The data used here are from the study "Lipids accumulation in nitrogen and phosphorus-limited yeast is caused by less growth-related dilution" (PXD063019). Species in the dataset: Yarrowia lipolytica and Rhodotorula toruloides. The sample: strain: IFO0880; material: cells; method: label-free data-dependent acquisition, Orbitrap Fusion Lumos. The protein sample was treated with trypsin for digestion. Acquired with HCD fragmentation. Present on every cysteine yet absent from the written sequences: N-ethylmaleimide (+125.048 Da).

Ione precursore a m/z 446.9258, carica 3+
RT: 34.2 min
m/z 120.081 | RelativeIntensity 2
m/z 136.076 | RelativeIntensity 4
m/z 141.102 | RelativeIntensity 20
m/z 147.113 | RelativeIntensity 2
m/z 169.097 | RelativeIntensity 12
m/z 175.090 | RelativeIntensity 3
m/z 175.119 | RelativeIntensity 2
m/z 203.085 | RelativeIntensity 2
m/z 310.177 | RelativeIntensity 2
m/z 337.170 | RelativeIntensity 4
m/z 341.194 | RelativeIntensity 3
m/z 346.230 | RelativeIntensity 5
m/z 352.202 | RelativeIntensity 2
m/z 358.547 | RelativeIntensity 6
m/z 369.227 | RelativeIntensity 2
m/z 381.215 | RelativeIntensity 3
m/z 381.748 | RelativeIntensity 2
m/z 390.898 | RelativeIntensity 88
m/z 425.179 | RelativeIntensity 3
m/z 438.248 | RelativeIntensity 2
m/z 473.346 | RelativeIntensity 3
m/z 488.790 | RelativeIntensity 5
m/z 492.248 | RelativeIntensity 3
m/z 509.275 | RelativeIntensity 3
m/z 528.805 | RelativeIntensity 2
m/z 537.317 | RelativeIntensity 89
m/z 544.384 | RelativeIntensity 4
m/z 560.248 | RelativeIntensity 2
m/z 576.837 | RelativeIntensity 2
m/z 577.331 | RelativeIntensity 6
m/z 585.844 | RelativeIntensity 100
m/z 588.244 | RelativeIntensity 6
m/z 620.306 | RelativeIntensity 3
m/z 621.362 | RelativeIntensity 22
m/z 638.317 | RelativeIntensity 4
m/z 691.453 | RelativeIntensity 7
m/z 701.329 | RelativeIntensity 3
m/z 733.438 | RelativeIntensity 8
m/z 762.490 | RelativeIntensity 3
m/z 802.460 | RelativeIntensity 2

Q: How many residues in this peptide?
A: Residue count: 13.

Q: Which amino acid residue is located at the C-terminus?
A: It is arginine (R).

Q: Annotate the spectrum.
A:
141.102	a2
169.097	b2
175.119	y1
341.194	internal-PSR
352.202	b7++
358.547	y10+++
369.227	y3
390.898	y11+++
438.248	internal-PPSR
488.790	y9++
528.805	y10-NH3++
537.317	y10++
576.837	y11-H2O++
577.331	y11-NH3++
585.844	y11++
621.362	y12++
733.438	y7

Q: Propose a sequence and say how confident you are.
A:
1. PAPPSRPPVAPPR (99%)